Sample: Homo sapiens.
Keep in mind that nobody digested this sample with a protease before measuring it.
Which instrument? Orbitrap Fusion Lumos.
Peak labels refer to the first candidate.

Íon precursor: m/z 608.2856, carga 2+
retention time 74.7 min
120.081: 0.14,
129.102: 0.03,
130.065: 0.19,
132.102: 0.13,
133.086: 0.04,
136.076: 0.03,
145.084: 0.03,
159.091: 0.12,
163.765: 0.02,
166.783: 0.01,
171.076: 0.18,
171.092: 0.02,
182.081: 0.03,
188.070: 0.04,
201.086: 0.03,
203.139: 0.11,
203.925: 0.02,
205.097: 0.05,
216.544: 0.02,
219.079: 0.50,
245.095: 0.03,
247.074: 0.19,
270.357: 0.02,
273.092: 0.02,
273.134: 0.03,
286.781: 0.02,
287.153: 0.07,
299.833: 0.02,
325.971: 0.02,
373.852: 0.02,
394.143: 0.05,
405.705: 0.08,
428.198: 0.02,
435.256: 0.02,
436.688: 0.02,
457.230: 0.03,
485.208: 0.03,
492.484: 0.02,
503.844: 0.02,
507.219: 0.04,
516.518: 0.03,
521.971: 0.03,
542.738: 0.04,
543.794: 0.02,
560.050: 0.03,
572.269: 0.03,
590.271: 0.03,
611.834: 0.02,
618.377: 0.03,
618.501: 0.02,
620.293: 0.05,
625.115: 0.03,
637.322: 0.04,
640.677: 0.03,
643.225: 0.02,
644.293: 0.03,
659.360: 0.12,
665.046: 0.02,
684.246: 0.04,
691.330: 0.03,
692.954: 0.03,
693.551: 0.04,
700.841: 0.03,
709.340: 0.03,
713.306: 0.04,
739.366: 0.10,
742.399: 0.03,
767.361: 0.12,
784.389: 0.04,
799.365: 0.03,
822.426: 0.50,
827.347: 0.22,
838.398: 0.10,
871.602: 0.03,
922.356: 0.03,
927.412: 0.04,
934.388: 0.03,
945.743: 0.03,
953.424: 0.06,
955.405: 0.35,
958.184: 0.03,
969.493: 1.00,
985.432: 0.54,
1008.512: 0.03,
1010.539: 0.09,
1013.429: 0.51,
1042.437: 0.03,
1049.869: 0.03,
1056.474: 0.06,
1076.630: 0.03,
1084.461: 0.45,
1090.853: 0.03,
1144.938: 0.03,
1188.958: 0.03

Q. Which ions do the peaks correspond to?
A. 120.081 (Imm-F), 132.102 (y1), 136.076 (Imm-Y), 159.091 (Imm-W), 203.139 (y2), 219.079 (a2), 247.074 (b2), 394.143 (b3), 457.230 (internal-RNW), 507.219 (b7²⁺), 542.738 (b8²⁺), 620.293 (internal-YRNW), 659.360 (y5), 713.306 (b5), 822.426 (y6), 827.347 (b6), 969.493 (y7), 985.432 (a7), 1013.429 (b7), 1056.474 (a8), 1084.461 (b8)

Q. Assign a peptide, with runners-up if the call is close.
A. DMFYRNWAL
Probability: 99%
Other candidates: n/a

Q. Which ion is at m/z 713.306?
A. That peak, m/z 713.306, is b5: the first 5 residues (DMFYR), charge 1+.